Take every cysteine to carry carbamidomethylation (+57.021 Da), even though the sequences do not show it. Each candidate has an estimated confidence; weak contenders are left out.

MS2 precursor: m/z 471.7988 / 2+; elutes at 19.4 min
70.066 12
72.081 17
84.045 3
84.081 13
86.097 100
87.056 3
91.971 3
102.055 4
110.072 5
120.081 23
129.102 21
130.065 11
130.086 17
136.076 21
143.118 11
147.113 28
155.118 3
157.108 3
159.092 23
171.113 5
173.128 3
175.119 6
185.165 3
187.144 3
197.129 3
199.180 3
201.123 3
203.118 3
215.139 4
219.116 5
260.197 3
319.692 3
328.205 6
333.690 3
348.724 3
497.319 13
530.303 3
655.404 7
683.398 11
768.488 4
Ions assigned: 147.11 (y(1) +K), 260.20 (y(2) +I), 497.32 (b(4)), 683.40 (b(5) +W), 129.10 (y(1)-H2O), 130.09 (y(1)-NH3), 333.69 (b(5)-NH3²⁺), 655.40 (a(5)), 84.08 (immonium K-NH3), 86.10 (immonium L/I), 87.06 (immonium N), 159.09 (immonium W)
Match: RLLNWIK
Match probability: 0.35
Alternative assignments: RILNWLK 0.35

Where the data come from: Protein cleavage by trypsin. MS2 spectra: HCD, acquired on Q Exactive.